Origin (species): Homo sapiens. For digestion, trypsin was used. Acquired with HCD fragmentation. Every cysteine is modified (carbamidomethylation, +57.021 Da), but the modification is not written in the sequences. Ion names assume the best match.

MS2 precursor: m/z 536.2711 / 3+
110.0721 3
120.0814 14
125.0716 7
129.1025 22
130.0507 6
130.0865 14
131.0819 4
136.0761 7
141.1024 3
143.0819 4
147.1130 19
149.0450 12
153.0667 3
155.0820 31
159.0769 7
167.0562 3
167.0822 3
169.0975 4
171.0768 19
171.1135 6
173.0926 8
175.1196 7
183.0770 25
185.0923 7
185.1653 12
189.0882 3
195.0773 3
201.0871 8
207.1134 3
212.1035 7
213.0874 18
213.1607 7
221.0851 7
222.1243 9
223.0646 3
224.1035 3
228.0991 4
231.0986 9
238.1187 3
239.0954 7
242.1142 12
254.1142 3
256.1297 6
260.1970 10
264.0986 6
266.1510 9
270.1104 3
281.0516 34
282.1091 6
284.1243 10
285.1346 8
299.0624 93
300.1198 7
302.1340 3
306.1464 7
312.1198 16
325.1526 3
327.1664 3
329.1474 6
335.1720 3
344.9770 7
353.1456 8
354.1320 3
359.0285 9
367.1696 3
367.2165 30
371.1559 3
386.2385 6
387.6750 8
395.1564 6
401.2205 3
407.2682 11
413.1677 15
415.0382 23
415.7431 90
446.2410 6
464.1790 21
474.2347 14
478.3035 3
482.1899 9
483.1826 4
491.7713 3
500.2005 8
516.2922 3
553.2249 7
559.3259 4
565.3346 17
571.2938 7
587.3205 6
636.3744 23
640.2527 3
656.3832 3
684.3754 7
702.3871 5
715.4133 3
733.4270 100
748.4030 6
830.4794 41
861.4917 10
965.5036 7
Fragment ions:
- 147.1130: y1
- 260.1970: y2
- 407.2682: y3
- 478.3035: y4
- 565.3346: y5
- 636.3744: y6
- 733.4270: y7
- 367.2165: y7++
- 830.4794: y8
- 415.7431: y8++
- 201.0871: b2
- 129.1025: y1-H2O
- 130.0865: y1-NH3
- 715.4133: y7-H2O
- 183.0770: b2-H2O
- 312.1198: b3-H2O
- 413.1677: b4-H2O
- 500.2005: b5-H2O
- 173.0926: a2
- 302.1340: a3
- 131.0819: internal-SA-CO
- 141.1024: internal-PA-CO
- 159.0769: internal-SA
- 169.0975: internal-PA
- 171.0768: internal-TS-H2O
- 189.0882: internal-TS
- 213.0874: internal-ET-H2O
- 231.0986: internal-ET
- 238.1187: internal-PAS-H2O
- 256.1297: internal-PAS
- 266.1510: internal-PPA
- 306.1464: internal-SAF
- 327.1664: internal-PASA
- 474.2347: internal-PASAF
- 587.3205: internal-PASAFL
- 120.0814: immonium F
Peptide call: EAETSASTPPASAFLK [secure, 99%]
Molecular formula: C70H111N17O26; Calculated monoisotopic mass: 1605.7886 Da; Matched intensity: 52%; Measured neutral mass: 1605.791 Da; Order not fixed by the main ion series: E1-A2, E3-T8